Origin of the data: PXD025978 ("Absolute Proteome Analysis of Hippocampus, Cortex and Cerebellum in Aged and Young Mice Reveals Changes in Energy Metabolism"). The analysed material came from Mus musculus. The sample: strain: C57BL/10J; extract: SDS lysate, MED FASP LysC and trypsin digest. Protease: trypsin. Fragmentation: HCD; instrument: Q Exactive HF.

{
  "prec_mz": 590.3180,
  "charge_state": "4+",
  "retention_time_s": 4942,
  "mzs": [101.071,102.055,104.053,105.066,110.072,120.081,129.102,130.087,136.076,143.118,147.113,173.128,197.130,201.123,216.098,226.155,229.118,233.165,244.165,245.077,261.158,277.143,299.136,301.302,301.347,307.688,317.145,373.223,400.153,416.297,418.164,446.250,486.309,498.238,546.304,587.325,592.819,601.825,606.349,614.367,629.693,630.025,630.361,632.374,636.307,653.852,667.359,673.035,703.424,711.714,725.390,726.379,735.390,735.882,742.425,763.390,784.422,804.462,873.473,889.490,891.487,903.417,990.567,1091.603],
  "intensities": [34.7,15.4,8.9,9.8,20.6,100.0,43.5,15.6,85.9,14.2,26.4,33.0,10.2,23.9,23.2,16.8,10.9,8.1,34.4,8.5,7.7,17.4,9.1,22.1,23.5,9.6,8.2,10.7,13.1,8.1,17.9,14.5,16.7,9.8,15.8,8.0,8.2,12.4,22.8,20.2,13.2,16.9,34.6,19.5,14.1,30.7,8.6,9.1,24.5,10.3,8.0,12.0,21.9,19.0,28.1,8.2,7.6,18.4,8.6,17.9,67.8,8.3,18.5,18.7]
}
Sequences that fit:
#1 KPFLQQFYSQTVSTASELRK (confident)
Modified residues: none | Formula: C107H168N28O32 | Theoretical neutral mass: 2357.2379 Da | Bonds covered: 14 of 19 | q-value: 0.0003 | Source protein: Syndetin (Vps50, Q8CI71) | Protein positions: 759-778 | Protein's organism: Mus musculus | Precursor neutral mass: 2357.243 Da
Peak assignments:
Q immonium	101.071
E immonium	102.055
b2-NH3(2+)	105.066
F immonium	120.081
y1-H2O	129.102
y1-NH3	130.087
Y immonium	136.076
y1	147.113
TV-CO internal	173.128
TV internal	201.123
SQ internal	216.098
b2	226.155
FL-CO internal	233.165
FL internal	261.158
SQT-H2O internal	299.136
b5(2+)	307.688
SQT internal	317.145
b3	373.223
y3	416.297
y8(2+)	446.250
b4	486.309
y10(2+)	546.304
y11-NH3(2+)	601.825
b5	614.367
y5	632.374
y12(2+)	653.852
y18(3+)	711.714
b6-NH3	725.390
y13-H2O(2+)	726.379
y13(2+)	735.390
b6	742.425
y7	804.462
y8-H2O	873.473
b7	889.490
y8	891.487
y9	990.567
y10	1091.603